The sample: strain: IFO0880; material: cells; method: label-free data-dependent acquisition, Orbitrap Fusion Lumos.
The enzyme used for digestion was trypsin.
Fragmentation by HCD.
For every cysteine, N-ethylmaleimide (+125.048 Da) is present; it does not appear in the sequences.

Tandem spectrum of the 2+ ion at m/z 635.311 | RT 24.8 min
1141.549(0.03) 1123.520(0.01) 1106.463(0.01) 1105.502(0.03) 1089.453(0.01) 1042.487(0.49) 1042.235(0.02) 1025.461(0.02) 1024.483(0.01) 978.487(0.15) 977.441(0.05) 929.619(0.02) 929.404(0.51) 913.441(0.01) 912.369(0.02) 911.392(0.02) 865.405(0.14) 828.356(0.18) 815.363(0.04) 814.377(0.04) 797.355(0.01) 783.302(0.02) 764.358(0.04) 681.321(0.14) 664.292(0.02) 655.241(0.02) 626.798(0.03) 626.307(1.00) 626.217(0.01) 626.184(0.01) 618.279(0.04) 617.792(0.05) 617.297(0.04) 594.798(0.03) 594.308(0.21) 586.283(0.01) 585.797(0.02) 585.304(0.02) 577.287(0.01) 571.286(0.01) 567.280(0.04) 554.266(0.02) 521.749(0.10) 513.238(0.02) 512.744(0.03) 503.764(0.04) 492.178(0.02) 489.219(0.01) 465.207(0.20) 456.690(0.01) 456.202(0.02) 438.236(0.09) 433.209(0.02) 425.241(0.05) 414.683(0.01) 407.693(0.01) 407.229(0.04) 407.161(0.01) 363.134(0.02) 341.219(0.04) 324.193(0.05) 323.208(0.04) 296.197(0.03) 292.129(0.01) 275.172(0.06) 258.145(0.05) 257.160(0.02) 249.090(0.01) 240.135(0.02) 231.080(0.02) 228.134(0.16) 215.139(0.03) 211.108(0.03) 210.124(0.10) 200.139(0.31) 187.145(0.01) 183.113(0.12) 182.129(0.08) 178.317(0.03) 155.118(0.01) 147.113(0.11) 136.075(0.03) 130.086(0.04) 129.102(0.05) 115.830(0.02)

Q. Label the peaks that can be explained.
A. [(626.307, "prec-H2O 2+"), (929.404, "y7"), (1042.487, "y8"), (200.139, "a2"), (465.207, "y7 2+"), (828.356, "y6"), (228.134, "b2"), (978.487, "y8-CH4SO"), (681.321, "y5"), (865.405, "y7-CH4SO"), (147.113, "y1"), (521.749, "y8 2+"), (210.124, "b2-H2O"), (438.236, "y3"), (275.172, "y2"), (129.102, "y1-H2O"), (977.441, "b8-H2O"), (258.145, "y2-NH3"), (425.241, "b4-NH3"), (324.193, "b3-NH3"), (815.363, "b7-NH3"), (130.086, "y1-NH3"), (323.208, "b3-H2O"), (567.280, "y4"), (814.377, "b7-H2O"), (764.358, "y6-CH4SO"), (341.219, "b3"), (1105.502, "b9-H2O"), (211.108, "b2-NH3"), (136.075, "Y immonium"), (512.744, "y8-H2O 2+"), (1141.549, "y9"), (626.798, "prec-NH3 2+"), (215.139, "int(IT)"), (912.369, "y7-NH3"), (664.292, "y5-NH3"), (257.160, "y2-H2O"), (911.392, "y7-H2O"), (363.134, "int(TM[+15.9949]N)"), (492.178, "int(TM[+15.9949]NE)"), (433.209, "y7-CH4SO 2+"), (456.202, "y7-H2O 2+"), (231.080, "int(TM[+15.9949]-H2O)"), (513.238, "y8-NH3 2+"), (1025.461, "y8-NH3"), (1024.483, "y8-H2O"), (292.129, "int(YQ)"), (456.690, "y7-NH3 2+"), (187.145, "int(IT-CO)"), (414.683, "y6 2+"), (571.286, "y9 2+"), (249.090, "int(TM[+15.9949])"), (1123.520, "b9")]

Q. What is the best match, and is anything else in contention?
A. {"QVITM[+15.9949]NEYQK": "very strong"}

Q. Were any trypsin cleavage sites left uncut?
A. Zero missed sites.

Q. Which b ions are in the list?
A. b2, b3 and b9.